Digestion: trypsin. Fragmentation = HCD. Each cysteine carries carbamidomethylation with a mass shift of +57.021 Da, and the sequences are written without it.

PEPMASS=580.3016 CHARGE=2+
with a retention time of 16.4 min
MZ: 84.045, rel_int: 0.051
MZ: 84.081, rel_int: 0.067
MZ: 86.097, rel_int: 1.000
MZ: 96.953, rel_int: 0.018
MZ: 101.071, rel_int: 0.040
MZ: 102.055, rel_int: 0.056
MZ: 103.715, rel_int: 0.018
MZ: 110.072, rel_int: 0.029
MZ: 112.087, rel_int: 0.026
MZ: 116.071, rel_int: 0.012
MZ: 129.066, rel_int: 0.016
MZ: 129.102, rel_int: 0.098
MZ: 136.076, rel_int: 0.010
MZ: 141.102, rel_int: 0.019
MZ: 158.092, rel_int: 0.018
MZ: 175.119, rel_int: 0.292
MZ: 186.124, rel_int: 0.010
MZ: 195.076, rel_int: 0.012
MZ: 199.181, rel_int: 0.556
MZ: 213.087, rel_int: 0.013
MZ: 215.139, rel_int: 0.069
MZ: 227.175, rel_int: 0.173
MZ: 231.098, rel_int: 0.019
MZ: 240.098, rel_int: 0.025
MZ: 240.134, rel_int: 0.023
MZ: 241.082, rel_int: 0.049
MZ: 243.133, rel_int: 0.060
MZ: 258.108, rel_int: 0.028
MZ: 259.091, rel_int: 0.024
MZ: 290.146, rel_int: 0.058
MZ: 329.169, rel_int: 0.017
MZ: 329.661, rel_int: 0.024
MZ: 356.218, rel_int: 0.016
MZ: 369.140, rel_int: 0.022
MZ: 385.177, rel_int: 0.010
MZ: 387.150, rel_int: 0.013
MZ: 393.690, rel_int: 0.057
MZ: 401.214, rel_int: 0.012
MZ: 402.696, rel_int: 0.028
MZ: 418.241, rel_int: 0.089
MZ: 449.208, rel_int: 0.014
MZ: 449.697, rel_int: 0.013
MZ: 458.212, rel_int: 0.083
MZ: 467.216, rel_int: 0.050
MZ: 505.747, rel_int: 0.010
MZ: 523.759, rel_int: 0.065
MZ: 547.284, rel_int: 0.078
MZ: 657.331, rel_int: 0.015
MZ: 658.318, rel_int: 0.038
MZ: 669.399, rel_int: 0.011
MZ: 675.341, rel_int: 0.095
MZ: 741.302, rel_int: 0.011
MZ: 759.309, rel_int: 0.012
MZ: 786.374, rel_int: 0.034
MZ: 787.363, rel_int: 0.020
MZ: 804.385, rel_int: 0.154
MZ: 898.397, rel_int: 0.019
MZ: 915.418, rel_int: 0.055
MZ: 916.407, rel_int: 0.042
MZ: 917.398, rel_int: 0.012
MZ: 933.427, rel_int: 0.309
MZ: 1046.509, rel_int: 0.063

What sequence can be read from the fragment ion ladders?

The 2+ precursor ion, m/z 580.3016, has neutral mass 1158.589 Da.

We read the y series from the C-terminus, starting from water plus a proton (19.018):
y1 175.119: +156.101 = R
y2 290.146: +115.027 = D
y3 418.241: +128.095 = K
y4 547.284: +129.043 = E
y5 675.341: +128.057 = Q
y6 804.385: +129.044 = E
y7 933.427: +129.042 = E
y8 1046.509: +113.082 = L/I
Whole peptide (MH+) minus the last y ion: 113.09 = L/I

The b ions, taken from the N-terminus, build up from a proton (1.007):
b2 227.175: +226.168 = tentatively L/I + L/I
b3 356.218: +129.043 = E

The matched peptide reads LLEEQEKDR and has a calculated mass of 1158.588 Da. The steps do not tell L from I, so the letters chosen there are not shown by the ladders.

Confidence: 99%
Matched peaks:
m/z 175.119: y(1) +R
m/z 290.146: y(2) +D
m/z 418.241: y(3) +K
m/z 547.284: y(4) +E
m/z 675.341: y(5) +Q
m/z 804.385: y(6) +E
m/z 402.696: y(6)^2
m/z 933.427: y(7) +E
m/z 467.216: y(7)^2
m/z 1046.509: y(8) +L
m/z 523.759: y(8)^2
m/z 227.175: b(2) +LL
m/z 356.218: b(3) +E
m/z 158.092: y(1)-NH3
m/z 401.214: y(3)-NH3
m/z 657.331: y(5)-H2O
m/z 658.318: y(5)-NH3
m/z 329.169: y(5)-H2O^2
m/z 329.661: y(5)-NH3^2
m/z 786.374: y(6)-H2O
m/z 787.363: y(6)-NH3
m/z 393.690: y(6)-H2O^2
m/z 915.418: y(7)-H2O
m/z 916.407: y(7)-NH3
m/z 458.212: y(7)-H2O^2
m/z 199.181: a(2)
m/z 215.139: LE-CO internal
m/z 231.098: EE-CO internal
m/z 240.098: EQ-H2O internal
m/z 241.082: EE-H2O internal
m/z 243.133: LE internal
m/z 258.108: EQ internal
m/z 259.091: EE internal
m/z 369.140: EEQ-H2O internal
m/z 387.150: EEQ internal
m/z 84.045: immonium E-H2O
m/z 84.081: immonium K-NH3
m/z 86.097: immonium L/I
m/z 101.071: immonium Q
m/z 102.055: immonium E
m/z 112.087: immonium R-NH3